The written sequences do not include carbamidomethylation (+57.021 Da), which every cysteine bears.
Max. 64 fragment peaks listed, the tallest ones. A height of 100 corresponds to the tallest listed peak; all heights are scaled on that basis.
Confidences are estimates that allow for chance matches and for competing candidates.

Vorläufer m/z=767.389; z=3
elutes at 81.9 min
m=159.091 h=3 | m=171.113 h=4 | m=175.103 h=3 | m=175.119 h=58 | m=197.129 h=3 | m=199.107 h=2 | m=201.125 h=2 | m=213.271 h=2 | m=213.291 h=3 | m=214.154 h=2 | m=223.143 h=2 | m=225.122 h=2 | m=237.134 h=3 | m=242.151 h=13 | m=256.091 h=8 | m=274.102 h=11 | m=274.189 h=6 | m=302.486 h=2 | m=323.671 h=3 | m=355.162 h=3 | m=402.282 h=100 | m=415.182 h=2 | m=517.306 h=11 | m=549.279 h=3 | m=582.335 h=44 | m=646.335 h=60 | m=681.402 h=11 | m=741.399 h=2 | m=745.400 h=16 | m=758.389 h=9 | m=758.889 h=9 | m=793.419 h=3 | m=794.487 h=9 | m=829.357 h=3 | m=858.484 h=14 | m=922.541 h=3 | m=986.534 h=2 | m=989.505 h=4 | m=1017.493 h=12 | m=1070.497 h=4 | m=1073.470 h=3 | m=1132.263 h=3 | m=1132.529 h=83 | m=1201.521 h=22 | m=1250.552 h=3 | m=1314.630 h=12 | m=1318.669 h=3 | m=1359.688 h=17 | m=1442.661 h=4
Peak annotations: 159.091 (imm W); 175.119 (y1); 256.091 (b3-H2O); 274.102 (b3); 274.189 (y2); 323.671 (y5²⁺); 355.162 (b4-H2O); 549.279 (y4); 582.335 (y5-CH4SO); 646.335 (y5); 681.402 (y6-CH4SO); 745.400 (y6); 794.487 (y7-CH4SO); 858.484 (y7); 922.541 (y8-CH4SO); 986.534 (y8); 1073.470 (b9); 1201.521 (b10); 1314.630 (b11); 1442.661 (b12)
Candidate sequences:
1. DGTVWVHDYQLQLVPQM(ox)VR (0.99)
Share of listed intensity explained: 48%
Backbone bonds with an ion: 10 of 18
Neutral mass: 2299.145 Da

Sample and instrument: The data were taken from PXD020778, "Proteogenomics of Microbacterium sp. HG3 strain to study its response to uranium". The sample was sourced from Microbacterium sp. Experimental condition: strain: HG3. Proteins were digested with trypsin. The instrument used was Q Exactive HF.